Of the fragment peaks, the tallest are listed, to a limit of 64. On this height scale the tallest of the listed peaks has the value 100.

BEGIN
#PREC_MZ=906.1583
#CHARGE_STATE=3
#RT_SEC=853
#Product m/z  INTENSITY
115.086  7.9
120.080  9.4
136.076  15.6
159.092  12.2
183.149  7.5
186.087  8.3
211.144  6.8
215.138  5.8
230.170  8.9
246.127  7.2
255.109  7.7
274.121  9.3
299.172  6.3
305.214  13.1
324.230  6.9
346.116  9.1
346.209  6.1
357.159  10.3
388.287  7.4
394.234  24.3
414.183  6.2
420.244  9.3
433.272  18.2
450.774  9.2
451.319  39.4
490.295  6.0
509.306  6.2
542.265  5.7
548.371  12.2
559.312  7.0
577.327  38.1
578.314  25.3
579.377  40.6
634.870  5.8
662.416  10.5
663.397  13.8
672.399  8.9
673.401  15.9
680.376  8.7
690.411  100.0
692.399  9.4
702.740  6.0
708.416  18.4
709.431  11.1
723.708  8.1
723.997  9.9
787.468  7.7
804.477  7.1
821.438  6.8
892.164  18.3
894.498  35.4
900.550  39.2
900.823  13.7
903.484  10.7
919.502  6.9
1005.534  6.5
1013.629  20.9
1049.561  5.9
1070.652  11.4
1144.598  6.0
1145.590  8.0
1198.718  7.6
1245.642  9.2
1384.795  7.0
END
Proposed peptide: [+304.2071]-QGSLPLLGQC[+57.0215]LTSYWEQK[+304.2071], secure
Calculated mass: 2715.4551 Da
Precursor error: -0.8 ppm
Explained intensity: 63%
Protein: L-fucose kinase (FCSK, Q8N0W3)
Precursor neutral mass: 2715.453 Da
Peak labels: imm Y (136.076); imm W (159.092); internal-LP-CO (183.149); internal-GQ (186.087); internal-LP (211.144); internal-LT (215.138); internal-C[+57.0215]L-CO (246.127); internal-C[+57.0215]L (274.121); internal-LGQ (299.172); cleaved tag (305.214); internal-LPL (324.230); internal-GQC[+57.0215] (346.116); b1+ (433.272); y1+ (451.319); b2+ (490.295); internal-PLLGQ (509.306); b3-H2O+ (559.312); b3+ (577.327); y2+ (579.377); a4+ (662.416); b4-H2O+ (672.399); b4+ (690.411); y3+ (708.416); b5+ (787.468); y4+ (894.498); b6+ (900.550); y14-NH3++ (1005.534); b7+ (1013.629); b8+ (1070.652); y6+ (1144.598); b9+ (1198.718); y7+ (1245.642)

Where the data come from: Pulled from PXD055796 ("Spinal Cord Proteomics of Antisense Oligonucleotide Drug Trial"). The biological source of the sample is Homo sapiens. The sample: run type: fraction series; material: spinal cord tissue; extract: high-pH reversed-phase peptide fraction; fraction: 25. Proteins were subjected to digestion with trypsin. Acquisition details: instrument Orbitrap Astral, fragmentation HCD.